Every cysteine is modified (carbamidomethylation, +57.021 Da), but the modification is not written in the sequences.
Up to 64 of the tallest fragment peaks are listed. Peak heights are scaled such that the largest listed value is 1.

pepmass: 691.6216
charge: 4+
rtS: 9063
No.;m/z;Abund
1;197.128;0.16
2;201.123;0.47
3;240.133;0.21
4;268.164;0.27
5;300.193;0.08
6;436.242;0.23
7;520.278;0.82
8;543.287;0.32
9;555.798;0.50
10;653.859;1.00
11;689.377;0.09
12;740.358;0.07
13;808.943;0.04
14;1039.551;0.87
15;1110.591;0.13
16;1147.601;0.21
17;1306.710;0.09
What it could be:
1. SLVSLFAGKDEPAAAPVAPAAEKPAAER: 90%
PTMs: none
Error: -1.1 ppm
Source protein: Ribonuclease E (rne, Q88LM4)
Precursor neutral mass: 2762.457 Da
Residues the ladder does not order: S1-L2, S4-E11, P12-A14, P16-V17, P19-K23, P24-R28
Peak assignments:
- 653.859: y13++
- 1039.551: y10+
- 520.278: y10++
- 555.798: y11++
- 201.123: b2+
- 543.287: y5+
- 268.164: int(APV)
- 1147.601: b11+
- 240.133: int(PAA)
- 197.128: int(PV)
- 1110.591: y11+
- 689.377: y14++
- 1306.710: y13+
- 300.193: b3+
- 808.943: y17++

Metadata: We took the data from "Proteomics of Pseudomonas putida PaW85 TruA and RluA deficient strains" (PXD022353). Sample source (organism): Pseudomonas putida KT2440. Sample conditions: strain: PaW85 (KT2440 isogenic); material: whole cells; genotype: wild type; medium: M9 glucose + casamino acids; time: mid-log phase. Peptides were produced with trypsin as the protease. The instrument used was LTQ Orbitrap XL.